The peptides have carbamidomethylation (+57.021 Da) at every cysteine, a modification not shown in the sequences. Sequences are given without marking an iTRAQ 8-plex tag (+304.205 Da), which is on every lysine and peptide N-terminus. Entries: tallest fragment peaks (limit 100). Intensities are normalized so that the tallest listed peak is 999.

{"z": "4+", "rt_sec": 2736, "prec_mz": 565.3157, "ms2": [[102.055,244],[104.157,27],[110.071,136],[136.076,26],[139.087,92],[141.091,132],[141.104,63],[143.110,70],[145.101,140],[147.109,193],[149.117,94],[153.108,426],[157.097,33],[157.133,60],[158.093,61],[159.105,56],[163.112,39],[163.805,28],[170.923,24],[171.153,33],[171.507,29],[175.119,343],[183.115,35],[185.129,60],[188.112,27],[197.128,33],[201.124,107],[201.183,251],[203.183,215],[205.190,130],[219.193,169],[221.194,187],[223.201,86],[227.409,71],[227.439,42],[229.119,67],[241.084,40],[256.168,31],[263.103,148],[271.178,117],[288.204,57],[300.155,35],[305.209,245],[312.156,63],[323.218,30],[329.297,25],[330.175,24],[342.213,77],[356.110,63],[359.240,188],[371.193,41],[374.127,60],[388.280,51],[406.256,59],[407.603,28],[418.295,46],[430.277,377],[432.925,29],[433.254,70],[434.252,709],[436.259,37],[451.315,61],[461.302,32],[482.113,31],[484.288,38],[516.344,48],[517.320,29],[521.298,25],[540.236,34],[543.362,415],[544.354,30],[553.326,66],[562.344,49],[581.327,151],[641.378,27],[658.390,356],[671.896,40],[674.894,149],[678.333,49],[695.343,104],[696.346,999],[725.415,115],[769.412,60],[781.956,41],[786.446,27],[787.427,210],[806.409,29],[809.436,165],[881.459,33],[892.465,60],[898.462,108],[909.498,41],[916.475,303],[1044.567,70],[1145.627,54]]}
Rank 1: EFDLTKEEDLAALR
Estimated confidence: confident, 99%
Modified residues: only the fixed ones
Molecular formula: C86[13C]14H164N24[15N]2O32
Precursor error: -3.5 ppm
Intensity explained: 57%
Bonds covered: 13 of 13
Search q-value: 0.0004
Source protein: Dynamin-like GTPase OPA1, mitochondrial (OPA1, A0A452EKR4)
Protein positions: 402-415
Protein's organism: Capra hircus
Measured neutral mass: 2257.234 Da
Marked peaks:
- 175.119: y1
- 288.204: y2
- 359.240: y3
- 430.277: y4
- 543.362: y5
- 658.390: y6
- 787.427: y7
- 916.475: y8
- 674.894: y9 2+
- 725.415: y10 2+
- 781.956: y11 2+
- 434.252: b1
- 581.327: b2
- 696.346: b3
- 809.436: b4
- 671.896: b6 2+
- 158.093: y1-NH3
- 271.178: y2-NH3
- 342.213: y3-NH3
- 898.462: y8-H2O
- 892.465: b5-H2O
- 406.256: a1
- 553.326: a2
- 157.133: internal LA-CO
- 185.129: internal LA
- 201.124: internal DL-CO
- 229.119: internal DL
- 256.168: internal LAA
- 263.103: internal FD
- 300.155: internal DLA
- 371.193: internal DLAA
- 102.055: imm(E)

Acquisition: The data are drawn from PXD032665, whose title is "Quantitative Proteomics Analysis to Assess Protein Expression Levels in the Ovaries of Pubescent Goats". The specimen is from Capra hircus. The sample: strain: Anhui white goat; material: ovary; itraq mix: prepubertal and pubertal ovaries. Protein cleavage by trypsin. MS instrument: Q Exactive HF.